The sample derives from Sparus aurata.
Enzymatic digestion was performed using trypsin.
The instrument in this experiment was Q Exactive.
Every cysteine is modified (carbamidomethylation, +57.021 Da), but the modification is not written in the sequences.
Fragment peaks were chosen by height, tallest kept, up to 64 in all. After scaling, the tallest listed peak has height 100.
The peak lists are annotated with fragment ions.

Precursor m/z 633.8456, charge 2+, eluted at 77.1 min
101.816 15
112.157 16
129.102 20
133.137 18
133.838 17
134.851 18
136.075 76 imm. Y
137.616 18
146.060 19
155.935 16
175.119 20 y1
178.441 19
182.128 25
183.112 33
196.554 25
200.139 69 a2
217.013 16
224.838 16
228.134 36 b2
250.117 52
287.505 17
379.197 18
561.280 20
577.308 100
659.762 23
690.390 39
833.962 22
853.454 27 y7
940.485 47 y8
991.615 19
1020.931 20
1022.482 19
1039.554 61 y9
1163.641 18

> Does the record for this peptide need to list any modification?
No, nothing to report.

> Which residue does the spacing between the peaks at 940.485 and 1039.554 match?
Measured gap 99.069 versus residue mass 99.068: a match to valine (V).

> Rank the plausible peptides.
QVVSYLPAYAR (secure)

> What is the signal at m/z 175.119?
m/z 175.119, ion y1, the last residue (R), charge 1+.